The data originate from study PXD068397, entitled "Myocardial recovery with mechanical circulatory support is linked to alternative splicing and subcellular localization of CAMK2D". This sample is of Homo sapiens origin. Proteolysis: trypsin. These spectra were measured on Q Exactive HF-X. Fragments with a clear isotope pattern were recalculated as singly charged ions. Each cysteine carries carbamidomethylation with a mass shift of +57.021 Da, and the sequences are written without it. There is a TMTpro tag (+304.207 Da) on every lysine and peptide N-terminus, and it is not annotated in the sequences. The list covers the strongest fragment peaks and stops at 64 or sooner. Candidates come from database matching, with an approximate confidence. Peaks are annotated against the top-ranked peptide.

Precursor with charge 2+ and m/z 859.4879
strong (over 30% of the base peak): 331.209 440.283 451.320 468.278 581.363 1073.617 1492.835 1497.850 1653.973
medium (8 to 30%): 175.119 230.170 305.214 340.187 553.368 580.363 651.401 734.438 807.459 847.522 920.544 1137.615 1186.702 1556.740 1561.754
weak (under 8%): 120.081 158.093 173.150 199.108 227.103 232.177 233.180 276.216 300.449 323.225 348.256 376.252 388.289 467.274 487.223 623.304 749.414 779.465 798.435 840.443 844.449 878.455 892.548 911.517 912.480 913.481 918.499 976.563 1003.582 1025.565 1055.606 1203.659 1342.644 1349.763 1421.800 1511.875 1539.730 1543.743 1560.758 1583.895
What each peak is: intact tag 305.214, internal-LPE 340.187, a1 440.283, y1 451.320, b1 468.278, internal-PELM[Oxidation] 487.223, a2 553.368, y2 580.363, b2 581.363, y3 651.401, y4-CH4SO 734.438, a4 779.465, y4 798.435, b4 807.459, y5-CH4SO 847.522, a5 892.548, y5 911.517, b5 920.544, y6-CH4SO 976.563, b6-CH4SO 1003.582, y7-CH4SO 1073.617, y7 1137.615, y8-CH4SO 1186.702, b8-CH4SO 1203.659
Top candidate: YLPELM[Oxidation]AEK
Chance of being right: 0.99
Modified residues: oxidation on M6; Calculated mass: 1716.9617 Da; Precursor mass error: -0.3 ppm; Intensity explained: 59%; Bonds covered: 7 of 8; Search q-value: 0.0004; Observed mass: 1716.961 Da